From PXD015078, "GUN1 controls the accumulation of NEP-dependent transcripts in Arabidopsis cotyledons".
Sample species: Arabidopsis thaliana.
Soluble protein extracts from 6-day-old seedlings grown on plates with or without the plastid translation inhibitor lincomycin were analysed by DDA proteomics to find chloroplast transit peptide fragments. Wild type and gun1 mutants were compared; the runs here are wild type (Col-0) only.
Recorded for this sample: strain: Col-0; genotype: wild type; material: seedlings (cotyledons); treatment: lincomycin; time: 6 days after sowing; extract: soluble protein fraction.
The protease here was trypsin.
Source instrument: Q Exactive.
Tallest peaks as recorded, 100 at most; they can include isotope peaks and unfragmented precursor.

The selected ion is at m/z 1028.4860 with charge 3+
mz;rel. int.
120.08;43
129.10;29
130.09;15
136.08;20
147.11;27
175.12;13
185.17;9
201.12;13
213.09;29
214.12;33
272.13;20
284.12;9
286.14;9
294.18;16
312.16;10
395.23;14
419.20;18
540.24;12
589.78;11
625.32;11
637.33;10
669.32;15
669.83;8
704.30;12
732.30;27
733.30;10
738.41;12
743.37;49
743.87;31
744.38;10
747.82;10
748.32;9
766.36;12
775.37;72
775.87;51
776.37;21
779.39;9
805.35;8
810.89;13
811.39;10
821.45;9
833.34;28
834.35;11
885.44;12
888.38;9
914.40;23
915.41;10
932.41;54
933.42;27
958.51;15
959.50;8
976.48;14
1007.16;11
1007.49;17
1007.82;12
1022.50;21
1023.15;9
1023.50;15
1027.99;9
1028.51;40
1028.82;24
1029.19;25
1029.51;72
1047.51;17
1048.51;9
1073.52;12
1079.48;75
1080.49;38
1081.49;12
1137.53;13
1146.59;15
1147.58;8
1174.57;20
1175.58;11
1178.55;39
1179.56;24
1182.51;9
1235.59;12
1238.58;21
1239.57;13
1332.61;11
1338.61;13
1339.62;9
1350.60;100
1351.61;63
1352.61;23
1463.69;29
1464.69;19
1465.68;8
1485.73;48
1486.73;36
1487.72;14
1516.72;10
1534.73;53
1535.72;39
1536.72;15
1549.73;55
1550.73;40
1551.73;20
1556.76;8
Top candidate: (-17.03)-QAEGPEHTVFVGDLAPDVTDHM(+15.99)LTETFK
Match probability: 99%
Mods: cyclisation to pyroglutamate on the N-terminus and oxidation on M22 | Theoretical neutral mass: 3082.4230 Da | Precursor mass error: +4.3 ppm | Bonds covered: 19 of 27 | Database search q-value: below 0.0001 | Residues whose order the peaks leave open: Q1-H7, P16-D17, T24-E25
Matched peaks:
| m/z | ion |
|---|---|
| 1350.60 | b13 |
| 1079.48 | b10 |
| 775.37 | y13^2 |
| 1351.61 | b13 iso1 |
| 1549.73 | y13 |
| 932.41 | b9 |
| 1534.73 | b15 |
| 775.87 | y13^2 iso1 |
| 743.37 | y13-CH4SO^2 |
| 1485.73 | y13-CH4SO |
| 120.08 | imm F |
| 1550.73 | y13 iso1 |
| 1178.55 | b11 |
| 1535.72 | b15 iso1 |
| 1080.49 | b10 iso1 |
| 1486.73 | y13-CH4SO iso1 |
| 743.87 | y13-CH4SO^2 iso1 |
| 129.10 | y1-H2O |
| 213.09 | int PD |
| 1463.69 | b14 |
| 833.34 | b8 |
| 732.30 | b7 |
| 147.11 | y1 |
| 933.42 | b9 iso1 |
| 1179.56 | b11 iso1 |
| 914.40 | b9-H2O |
| 1352.61 | b13 iso2 |
| 1238.58 | y10 |
| 1022.50 | y8 |
| 776.37 | y13^2 iso2 |
| 272.13 | int VGD |
| 1551.73 | y13 iso2 |
| 1464.69 | b14 iso1 |
| 419.20 | int FVGD |
| 294.18 | y2 |
| 1023.50 | y8 iso1 |
| 958.51 | y8-CH4SO |
| 669.32 | y11^2 |
| 130.09 | y1-NH3 |
| 1536.72 | b15 iso2 |
| 395.23 | y3 |
| 1487.72 | y13-CH4SO iso2 |
| 1137.53 | y9 |
| 201.12 | int TV |
| 810.89 | y14^2 |
| 1235.59 | b12 |
| 766.36 | y13-H2O^2 |
| 885.44 | y7 |
| 704.30 | a7 |
| 1081.49 | b10 iso2 |
| 540.24 | b10^2 |
| 738.41 | y6 |
| 625.32 | y5 |
| 834.35 | b8 iso1 |
| 1332.61 | b13-H2O |
| 589.78 | b11^2 |
| 312.16 | int PDV |
| 744.38 | y13-CH4SO^2 iso2 |
| 915.41 | b9-H2O iso1 |
| 1516.72 | b15-H2O |
| 811.39 | y14^2 iso1 |
| 733.30 | b7 iso1 |
| 637.33 | y11-CH4SO^2 |
| 286.14 | int GDL |
| 284.12 | a3 |
| 669.83 | y11^2 iso1 |
| 1465.68 | b14 iso2 |
| 805.35 | a8 |